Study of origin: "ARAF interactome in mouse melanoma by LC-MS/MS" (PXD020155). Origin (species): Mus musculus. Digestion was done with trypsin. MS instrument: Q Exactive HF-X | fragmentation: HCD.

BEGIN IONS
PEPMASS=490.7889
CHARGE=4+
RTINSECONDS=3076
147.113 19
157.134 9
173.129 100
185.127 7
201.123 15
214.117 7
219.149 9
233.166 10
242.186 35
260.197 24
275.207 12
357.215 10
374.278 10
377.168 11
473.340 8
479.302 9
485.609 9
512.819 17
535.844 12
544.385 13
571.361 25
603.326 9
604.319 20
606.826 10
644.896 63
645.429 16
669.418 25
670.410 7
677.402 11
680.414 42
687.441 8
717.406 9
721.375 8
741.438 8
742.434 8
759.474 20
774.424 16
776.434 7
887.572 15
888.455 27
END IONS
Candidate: SINSRVFIGNLNTAVVKK (90%)
Modified residues: none; Molecular formula: C87H150N26O25; Calculated mass: 1959.1265 Da; Explained intensity: 31%; Species: Mus musculus; Precursor neutral mass: 1959.126 Da; Order not fixed by the main ion series: S1-I2, N3-L11
Marked peaks: [(147.113, "y1+"), (173.129, "a2+"), (201.123, "b2+"), (275.207, "y2+"), (374.278, "y3+"), (473.340, "y4+"), (544.385, "y5+"), (645.429, "y6+"), (759.474, "y7+")]